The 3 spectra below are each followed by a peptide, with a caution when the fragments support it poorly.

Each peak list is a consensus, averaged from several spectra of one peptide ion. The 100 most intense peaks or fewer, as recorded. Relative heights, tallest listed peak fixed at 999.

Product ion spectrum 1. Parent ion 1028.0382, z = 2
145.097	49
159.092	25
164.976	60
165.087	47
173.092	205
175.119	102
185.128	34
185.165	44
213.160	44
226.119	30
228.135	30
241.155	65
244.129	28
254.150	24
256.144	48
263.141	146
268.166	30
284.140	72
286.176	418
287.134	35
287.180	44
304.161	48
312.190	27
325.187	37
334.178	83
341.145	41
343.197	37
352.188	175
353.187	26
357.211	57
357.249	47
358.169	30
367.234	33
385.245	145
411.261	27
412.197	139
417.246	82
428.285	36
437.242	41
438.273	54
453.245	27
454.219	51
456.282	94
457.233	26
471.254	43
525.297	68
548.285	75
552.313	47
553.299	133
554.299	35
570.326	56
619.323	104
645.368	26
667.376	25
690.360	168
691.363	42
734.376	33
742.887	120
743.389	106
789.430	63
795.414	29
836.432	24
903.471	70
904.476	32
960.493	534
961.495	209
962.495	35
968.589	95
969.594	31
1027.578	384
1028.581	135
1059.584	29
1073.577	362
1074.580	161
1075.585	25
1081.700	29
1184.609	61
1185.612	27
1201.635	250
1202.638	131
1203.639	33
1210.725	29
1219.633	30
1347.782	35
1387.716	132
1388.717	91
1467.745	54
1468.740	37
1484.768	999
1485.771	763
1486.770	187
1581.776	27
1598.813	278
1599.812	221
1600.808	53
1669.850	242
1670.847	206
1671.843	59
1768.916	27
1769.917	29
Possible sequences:
#1 TALVAN[+0.9840]PWQLGNVAAMLER: firm
Peak labels: [(175.119, "y1+"), (304.161, "y2+"), (417.246, "y3+"), (548.285, "y4+"), (619.323, "y5+"), (690.360, "y6+"), (789.430, "y7+"), (903.471, "y8+"), (960.493, "y9+"), (1073.577, "y10+"), (1201.635, "y11+"), (1387.716, "y12+"), (1484.768, "y13+"), (742.887, "y13++"), (173.092, "b2+"), (286.176, "b3+"), (385.245, "b4+"), (456.282, "b5+"), (287.134, "y2-NH3+"), (1184.609, "y11-NH3+"), (1467.745, "y13-NH3+"), (734.376, "y13-NH3++"), (1581.776, "y14-H2O+"), (268.166, "b3-H2O+"), (367.234, "b4-H2O+"), (438.273, "b5-H2O+"), (553.299, "b6-H2O+"), (836.432, "b8-H2O+"), (145.097, "a2+"), (357.249, "a4+"), (428.285, "a5+"), (185.128, "AL internal"), (185.165, "LV-CO internal"), (213.160, "LV internal"), (256.144, "PW-CO internal"), (284.140, "PW internal"), (412.197, "PWQ internal"), (159.092, "imm W"), (287.180, "b3+ 13C"), (554.299, "b6-H2O+ 13C"), (691.363, "y6+ 13C"), (743.389, "y13++ 13C"), (904.476, "y8+ 13C"), (961.495, "y9+ 13C"), (962.495, "y9+ 13C2"), (1074.580, "y10+ 13C"), (1075.585, "y10+ 13C2"), (1185.612, "y11-NH3+ 13C"), (1202.638, "y11+ 13C"), (1203.639, "y11+ 13C2"), (1388.717, "y12+ 13C"), (1468.740, "y13-NH3+ 13C"), (1485.771, "y13+ 13C"), (1486.770, "y13+ 13C2")]

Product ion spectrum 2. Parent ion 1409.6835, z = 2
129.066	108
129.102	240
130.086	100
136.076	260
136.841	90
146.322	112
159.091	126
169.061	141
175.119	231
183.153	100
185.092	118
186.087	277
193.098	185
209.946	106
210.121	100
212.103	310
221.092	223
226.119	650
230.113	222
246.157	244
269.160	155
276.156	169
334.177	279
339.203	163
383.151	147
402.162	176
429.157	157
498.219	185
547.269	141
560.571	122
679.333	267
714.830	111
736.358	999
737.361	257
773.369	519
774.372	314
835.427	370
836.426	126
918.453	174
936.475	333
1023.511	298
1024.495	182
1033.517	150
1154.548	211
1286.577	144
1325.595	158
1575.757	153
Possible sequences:
#1 GYLM[+15.9949]SGDLVIVTQGDVMSTVGSTNTTR: fair
#2 GYLMSGDLVIVTQGDVM[+15.9949]STVGSTNTTR: speculative
Peak labels for the first candidate: [(175.119, "y1+"), (679.333, "y6+"), (736.358, "y7+"), (835.427, "y8+"), (936.475, "y9+"), (1023.511, "y10+"), (1154.548, "y11+"), (221.092, "b2+"), (334.177, "b3+"), (918.453, "y9-H2O+"), (193.098, "a2+"), (186.087, "QG internal"), (212.103, "TQ-H2O internal"), (230.113, "TQ internal"), (402.162, "TQGD internal"), (136.076, "imm Y"), (737.361, "y7+ 13C"), (836.426, "y8+ 13C")]

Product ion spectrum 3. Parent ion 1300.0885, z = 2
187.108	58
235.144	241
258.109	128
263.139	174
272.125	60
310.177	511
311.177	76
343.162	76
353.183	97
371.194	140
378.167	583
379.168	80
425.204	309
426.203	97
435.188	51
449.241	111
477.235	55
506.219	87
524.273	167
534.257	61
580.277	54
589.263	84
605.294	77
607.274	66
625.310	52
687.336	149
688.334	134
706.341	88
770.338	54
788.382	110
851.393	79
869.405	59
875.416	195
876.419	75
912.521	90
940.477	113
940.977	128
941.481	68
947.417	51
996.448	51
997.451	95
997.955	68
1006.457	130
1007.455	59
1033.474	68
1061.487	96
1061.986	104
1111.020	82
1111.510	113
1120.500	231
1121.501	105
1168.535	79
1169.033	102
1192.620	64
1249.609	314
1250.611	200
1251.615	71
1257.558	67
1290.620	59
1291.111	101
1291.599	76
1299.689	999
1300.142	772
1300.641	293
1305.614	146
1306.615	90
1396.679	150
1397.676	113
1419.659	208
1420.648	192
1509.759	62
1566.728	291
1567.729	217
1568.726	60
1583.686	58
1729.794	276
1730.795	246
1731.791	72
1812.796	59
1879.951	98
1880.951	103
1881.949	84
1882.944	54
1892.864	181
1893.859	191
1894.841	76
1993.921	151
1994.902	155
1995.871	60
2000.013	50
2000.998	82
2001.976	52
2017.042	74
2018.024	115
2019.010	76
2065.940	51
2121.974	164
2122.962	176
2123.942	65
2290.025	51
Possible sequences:
#1 YVDVGATYYFNK[+58.0055]NMSTYVDYK: firm
Peak labels: [(310.177, "y2+"), (425.204, "y3+"), (524.273, "y4+"), (687.336, "y5+"), (788.382, "y6+"), (875.416, "y7+"), (1006.457, "y8+"), (1120.500, "y9+"), (947.417, "y14++"), (1033.474, "y16++"), (263.139, "b2+"), (378.167, "b3+"), (477.235, "b4+"), (534.257, "b5+"), (605.294, "b6+"), (706.341, "b7+"), (869.405, "b8+"), (851.393, "b8-H2O+"), (235.144, "a2+"), (449.241, "a4+"), (272.125, "DVG internal"), (343.162, "DVGA internal"), (371.194, "VDVG internal"), (311.177, "y2+ 13C"), (379.168, "b3+ 13C"), (426.203, "y3+ 13C"), (688.334, "y5+ 13C"), (876.419, "y7+ 13C"), (1007.455, "y8+ 13C"), (1121.501, "y9+ 13C")]

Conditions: The sample derives from Escherichia coli. The fragments were produced by HCD.